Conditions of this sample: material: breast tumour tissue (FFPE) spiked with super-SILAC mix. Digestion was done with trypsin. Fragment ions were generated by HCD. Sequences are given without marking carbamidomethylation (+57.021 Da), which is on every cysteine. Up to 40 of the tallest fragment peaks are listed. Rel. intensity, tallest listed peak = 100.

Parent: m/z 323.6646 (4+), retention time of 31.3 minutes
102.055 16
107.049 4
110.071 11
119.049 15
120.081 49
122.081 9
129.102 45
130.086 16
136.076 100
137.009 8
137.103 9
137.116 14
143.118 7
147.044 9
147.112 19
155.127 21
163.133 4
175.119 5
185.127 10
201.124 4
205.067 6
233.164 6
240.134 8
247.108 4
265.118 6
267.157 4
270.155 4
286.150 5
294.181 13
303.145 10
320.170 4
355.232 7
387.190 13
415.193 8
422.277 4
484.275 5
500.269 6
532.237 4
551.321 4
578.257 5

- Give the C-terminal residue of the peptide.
  Lysine (K)

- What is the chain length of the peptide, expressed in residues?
  9 residues long.

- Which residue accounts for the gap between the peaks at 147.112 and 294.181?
  The peaks are 147.069 apart, matching phenylalanine (F) with residue mass 147.068.

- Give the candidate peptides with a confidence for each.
  YREEYEKFK
Chance of being right: 0.99
Alternative assignments: none

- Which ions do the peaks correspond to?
  y1 (147.112), y2 (294.181), y3 (422.277), y4 (551.321), b2 (320.170), b4 (578.257), y1-H2O (129.102), y1-NH3 (130.086), y4-H2O(2+) (267.157), b2-NH3 (303.145), internal RE (286.150), internal REE (415.193), E immonium (102.055), F immonium (120.081), Y immonium (136.076)

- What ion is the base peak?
  m/z 136.076 is identified as Y immonium, representing the immonium ion of tyrosine.

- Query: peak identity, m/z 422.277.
  The m/z 422.277 peak is y3, meaning the last 3 residues (KFK), charge 1+.

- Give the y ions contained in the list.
  y1, y2, y3 and y4.

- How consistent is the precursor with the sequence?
  The calculated m/z is 323.6634, so the error is +3.7 ppm.